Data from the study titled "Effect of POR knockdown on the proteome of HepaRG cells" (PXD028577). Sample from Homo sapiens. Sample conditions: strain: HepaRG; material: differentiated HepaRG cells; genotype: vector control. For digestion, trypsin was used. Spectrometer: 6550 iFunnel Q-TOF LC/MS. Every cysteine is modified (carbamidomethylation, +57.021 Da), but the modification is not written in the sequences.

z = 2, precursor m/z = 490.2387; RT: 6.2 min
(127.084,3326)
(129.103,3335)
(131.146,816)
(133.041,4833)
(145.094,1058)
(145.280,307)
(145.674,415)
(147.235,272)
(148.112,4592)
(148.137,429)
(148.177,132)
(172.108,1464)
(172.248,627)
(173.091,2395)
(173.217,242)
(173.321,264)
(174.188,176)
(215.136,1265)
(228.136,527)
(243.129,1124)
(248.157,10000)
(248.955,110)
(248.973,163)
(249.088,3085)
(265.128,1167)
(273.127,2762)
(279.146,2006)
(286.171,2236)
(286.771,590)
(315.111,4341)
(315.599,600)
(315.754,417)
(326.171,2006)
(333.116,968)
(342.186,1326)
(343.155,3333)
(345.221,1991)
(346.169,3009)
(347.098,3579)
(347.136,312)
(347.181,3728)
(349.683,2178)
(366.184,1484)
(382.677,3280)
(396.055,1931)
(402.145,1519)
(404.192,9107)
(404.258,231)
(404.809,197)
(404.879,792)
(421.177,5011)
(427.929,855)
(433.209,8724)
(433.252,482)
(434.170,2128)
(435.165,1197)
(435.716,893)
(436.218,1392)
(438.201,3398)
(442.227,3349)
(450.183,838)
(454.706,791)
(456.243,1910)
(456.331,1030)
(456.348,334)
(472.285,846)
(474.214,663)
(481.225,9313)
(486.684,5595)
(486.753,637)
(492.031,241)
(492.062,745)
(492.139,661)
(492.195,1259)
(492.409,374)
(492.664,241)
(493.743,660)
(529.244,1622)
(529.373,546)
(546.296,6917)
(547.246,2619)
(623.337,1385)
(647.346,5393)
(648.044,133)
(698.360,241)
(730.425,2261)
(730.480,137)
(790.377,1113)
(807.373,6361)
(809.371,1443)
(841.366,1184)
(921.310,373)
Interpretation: ATCTLSGNR
P(correct): 90%
Calculated monoisotopic mass: 978.4553 Da
Protein's organism: Homo sapiens
Neutral mass: 978.463 Da
Matched peaks: 133.04 -> imm(C(cam)) | 145.09 -> a2 | 173.09 -> b2 | 315.11 -> b3-H2O | 333.12 -> b3 | 404.19 -> y7++ | 433.21 -> y4 | 434.17 -> b4 | 454.71 -> y8++ | 481.23 -> parent-H2O++ | 529.24 -> b5-H2O | 546.30 -> y5 | 547.25 -> b5 | 647.35 -> y6 | 807.37 -> y7